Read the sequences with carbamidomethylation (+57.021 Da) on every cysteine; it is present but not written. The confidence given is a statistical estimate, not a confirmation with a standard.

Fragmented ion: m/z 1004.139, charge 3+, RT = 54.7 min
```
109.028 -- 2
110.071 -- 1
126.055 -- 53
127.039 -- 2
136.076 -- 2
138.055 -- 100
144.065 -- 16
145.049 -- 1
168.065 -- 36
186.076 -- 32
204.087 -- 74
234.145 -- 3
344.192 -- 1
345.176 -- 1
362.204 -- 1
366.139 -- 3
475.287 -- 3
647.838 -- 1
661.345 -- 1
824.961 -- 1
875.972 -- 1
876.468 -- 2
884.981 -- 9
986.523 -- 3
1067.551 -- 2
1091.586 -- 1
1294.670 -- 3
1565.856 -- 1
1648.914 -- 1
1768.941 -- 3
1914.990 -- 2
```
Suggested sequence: LHRLN[+1444.5339]ASIADLQSK
Estimated probability: 0.90
Modified residues: an N-glycan of composition HexNAc4Hex3Fuc1 on N5
Calculated monoisotopic mass: 3009.4024 Da
Intensity explained: 81%
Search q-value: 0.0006
Annotation:
```
109.028 -- 2 (?)
110.071 -- 1 (immonium H)
126.055 -- 53 (?)
127.039 -- 2 (?)
136.076 -- 2 (?)
138.055 -- 100 (oxonium HexNAc fragment)
144.065 -- 16 (oxonium HexNAc fragment)
145.049 -- 1 (?)
168.065 -- 36 (oxonium HexNAc-2H2O)
186.076 -- 32 (oxonium HexNAc-H2O)
204.087 -- 74 (oxonium HexNAc)
234.145 -- 3 (y2)
344.192 -- 1 (y3-H2O)
345.176 -- 1 (y3-NH3)
362.204 -- 1 (y3)
366.139 -- 3 (oxonium HexHexNAc)
475.287 -- 3 (y4)
647.838 -- 1 (?)
661.345 -- 1 (y6)
824.961 -- 1 (?)
875.972 -- 1 (?)
876.468 -- 2 (?)
884.981 -- 9 (Y1^2)
986.523 -- 3 (Y2^2)
1067.551 -- 2 (Y3^2)
1091.586 -- 1 (b10)
1294.670 -- 3 (?)
1565.856 -- 1 (Y0)
1648.914 -- 1 (?)
1768.941 -- 3 (Y1)
1914.990 -- 2 (Y1+Fuc)
```

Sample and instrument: The sample was sourced from Mus musculus. Experimental condition: material: stomach. The protease used was trypsin. The measurements were made on LTQ Orbitrap Velos.